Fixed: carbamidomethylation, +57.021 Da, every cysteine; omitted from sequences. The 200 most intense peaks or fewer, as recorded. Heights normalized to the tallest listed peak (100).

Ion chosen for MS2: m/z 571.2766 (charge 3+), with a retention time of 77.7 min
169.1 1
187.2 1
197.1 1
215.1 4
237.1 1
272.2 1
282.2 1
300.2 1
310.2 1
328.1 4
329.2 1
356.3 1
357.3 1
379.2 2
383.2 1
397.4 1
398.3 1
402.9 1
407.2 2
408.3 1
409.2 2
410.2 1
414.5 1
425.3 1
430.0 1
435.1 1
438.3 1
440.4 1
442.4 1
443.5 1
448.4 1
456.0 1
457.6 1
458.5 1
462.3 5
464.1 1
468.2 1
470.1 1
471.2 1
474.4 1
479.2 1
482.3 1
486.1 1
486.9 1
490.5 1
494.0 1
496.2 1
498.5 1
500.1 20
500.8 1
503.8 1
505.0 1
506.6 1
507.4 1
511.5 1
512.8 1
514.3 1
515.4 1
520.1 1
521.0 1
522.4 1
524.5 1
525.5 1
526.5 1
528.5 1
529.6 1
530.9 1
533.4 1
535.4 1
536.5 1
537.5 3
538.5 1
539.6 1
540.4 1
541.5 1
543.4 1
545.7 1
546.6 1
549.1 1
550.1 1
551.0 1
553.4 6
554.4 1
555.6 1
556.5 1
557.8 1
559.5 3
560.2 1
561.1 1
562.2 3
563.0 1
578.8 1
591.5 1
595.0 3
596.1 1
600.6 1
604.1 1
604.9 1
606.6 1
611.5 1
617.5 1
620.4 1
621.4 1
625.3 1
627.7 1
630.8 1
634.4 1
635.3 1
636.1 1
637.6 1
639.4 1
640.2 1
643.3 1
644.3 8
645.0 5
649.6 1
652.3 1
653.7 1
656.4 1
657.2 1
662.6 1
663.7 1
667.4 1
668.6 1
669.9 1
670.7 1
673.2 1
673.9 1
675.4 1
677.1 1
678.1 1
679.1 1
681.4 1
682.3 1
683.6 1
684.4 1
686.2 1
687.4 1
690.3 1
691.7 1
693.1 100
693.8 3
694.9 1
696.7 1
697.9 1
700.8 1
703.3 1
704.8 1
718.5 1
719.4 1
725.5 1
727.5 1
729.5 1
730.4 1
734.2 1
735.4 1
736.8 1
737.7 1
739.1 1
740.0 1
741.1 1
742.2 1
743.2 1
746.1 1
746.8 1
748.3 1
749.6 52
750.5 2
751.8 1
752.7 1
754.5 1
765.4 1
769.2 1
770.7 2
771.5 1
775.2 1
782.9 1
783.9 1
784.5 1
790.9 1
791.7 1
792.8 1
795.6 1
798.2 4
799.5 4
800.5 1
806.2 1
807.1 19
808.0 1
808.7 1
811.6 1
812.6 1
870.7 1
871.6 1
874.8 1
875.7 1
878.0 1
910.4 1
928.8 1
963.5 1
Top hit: VDLPVDYDKEEFSR, firm, 99%
Mods: none
Calculated mass: 1710.8101 Da
Explained intensity: 65%
Protein's organism: Staphylococcus aureus
Measured neutral mass: 1710.808 Da
Stretches of unproven order: Y7-R14
Peaks accounted for:
537.5  y8^2
595.0  y9^2 +D
644.3  y10^2 +V
693.1  y11^2 +P
462.3  y11^3
749.6  y12^2 +L
500.1  y12^3
807.1  y13^2 +D
215.1  b2 +VD
328.1  b3 +L

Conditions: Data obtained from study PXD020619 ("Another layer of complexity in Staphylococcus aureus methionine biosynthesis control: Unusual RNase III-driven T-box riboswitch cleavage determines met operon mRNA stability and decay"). Sample source (organism): Staphylococcus aureus subsp. aureus str. Newman. Recorded for this sample: strain: Newman; material: cells; medium: chemically defined medium without methionine; treatment: methionine addition after methionine deprivation; dose: 10 mM methionine; time: 60 min after methionine addition; method: Orbitrap Elite, label-free. Digestion enzyme: trypsin. Fragmentation technique: CID. Fragment tolerance: 0.5 m/z.